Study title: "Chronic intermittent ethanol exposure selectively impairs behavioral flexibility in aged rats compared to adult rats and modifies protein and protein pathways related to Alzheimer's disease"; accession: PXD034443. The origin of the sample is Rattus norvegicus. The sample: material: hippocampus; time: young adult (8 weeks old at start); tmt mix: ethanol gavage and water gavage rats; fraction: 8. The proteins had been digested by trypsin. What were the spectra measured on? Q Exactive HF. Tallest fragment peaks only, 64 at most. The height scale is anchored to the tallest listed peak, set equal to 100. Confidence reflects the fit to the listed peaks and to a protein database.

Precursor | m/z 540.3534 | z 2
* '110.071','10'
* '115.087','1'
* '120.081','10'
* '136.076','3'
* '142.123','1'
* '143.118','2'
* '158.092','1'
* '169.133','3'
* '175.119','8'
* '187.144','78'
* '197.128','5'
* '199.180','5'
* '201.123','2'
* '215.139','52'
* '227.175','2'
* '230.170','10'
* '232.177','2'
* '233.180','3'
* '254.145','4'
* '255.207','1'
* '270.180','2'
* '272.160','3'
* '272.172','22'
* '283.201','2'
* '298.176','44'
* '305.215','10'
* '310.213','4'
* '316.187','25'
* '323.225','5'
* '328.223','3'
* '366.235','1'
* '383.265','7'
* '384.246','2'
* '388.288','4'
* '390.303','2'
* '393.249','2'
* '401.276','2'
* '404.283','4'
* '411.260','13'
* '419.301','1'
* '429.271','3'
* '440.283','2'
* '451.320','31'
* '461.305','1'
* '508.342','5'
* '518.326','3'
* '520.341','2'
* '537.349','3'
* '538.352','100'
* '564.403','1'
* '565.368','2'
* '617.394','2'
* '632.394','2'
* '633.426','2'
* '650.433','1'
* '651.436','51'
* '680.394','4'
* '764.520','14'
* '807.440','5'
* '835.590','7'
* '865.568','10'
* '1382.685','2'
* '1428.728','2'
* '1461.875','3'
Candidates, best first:
#1 TLTLISK[TMTpro]: possible, 50%
#2 TLTLLSK[TMTpro]: possible, 50%
Interpreted peaks (first sequence): 187.14 [a(2)] | 197.13 [b(2)-H2O] | 199.18 [LI-CO internal] | 201.12 [IS internal] | 215.14 [b(2)] | 227.18 [LI internal] | 298.18 [b(3)-H2O] | 305.22 [whole tag] | 310.21 [LTL-H2O internal] | 316.19 [b(3)] | 328.22 [LTL internal] | 401.28 [a(4)] | 411.26 [b(4)-H2O] | 429.27 [b(4)] | 451.32 [y(1)] | 520.34 [y(2)-H2O] | 538.35 [y(2)] | 633.43 [y(3)-H2O] | 651.44 [y(3)] | 764.52 [y(4)] | 865.57 [y(5)]